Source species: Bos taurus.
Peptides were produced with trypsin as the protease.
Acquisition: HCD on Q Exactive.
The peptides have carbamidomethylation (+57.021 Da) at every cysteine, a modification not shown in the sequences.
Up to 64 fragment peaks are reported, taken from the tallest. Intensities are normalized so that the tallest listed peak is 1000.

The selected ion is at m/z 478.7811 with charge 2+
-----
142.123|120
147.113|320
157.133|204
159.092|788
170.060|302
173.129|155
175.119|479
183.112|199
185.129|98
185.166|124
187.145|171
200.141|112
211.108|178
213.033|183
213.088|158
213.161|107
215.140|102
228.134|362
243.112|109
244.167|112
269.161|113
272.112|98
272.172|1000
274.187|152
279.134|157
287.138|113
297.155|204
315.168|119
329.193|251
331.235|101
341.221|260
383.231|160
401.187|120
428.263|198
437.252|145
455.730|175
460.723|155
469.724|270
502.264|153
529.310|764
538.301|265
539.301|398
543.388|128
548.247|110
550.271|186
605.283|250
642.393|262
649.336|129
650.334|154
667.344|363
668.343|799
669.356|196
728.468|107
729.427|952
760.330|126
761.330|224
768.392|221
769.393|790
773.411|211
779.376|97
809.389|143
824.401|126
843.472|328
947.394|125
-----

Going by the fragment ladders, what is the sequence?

For precursor m/z 478.7811 and charge 2+: neutral mass 955.548 Da.

y series, C-terminal residue first, counted from water plus a proton (19.018):
y1 175.119: +156.101 = R
y2 272.172: +97.053 = P
y3 329.193: +57.021 = G
y4 428.263: +99.070 = V
y5 529.310: +101.047 = T
y6 642.393: +113.083 = L/I
y7 729.427: +87.034 = S
y8 843.472: +114.045 = N
MH+ minus the last y ion: 113.08 = L/I

b-ion ladder, read starting at the N-terminus, from a single proton (1.007):
b2 228.134: +227.127 = a mass that would fit A + R, or L/I + N, or Q + V
b3 315.168: +87.034 = S

Assigned peptide LNSLTVGPR, theoretical mass 955.545 Da. The steps do not tell L from I, so the letters chosen there are not shown by the ladders.

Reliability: 99%
Annotated peaks: 175.119 -> y(1); 272.172 -> y(2); 329.193 -> y(3); 428.263 -> y(4); 529.310 -> y(5); 642.393 -> y(6); 729.427 -> y(7); 843.472 -> y(8); 228.134 -> b(2); 315.168 -> b(3); 211.108 -> b(2)-NH3; 297.155 -> b(3)-H2O; 200.141 -> a(2)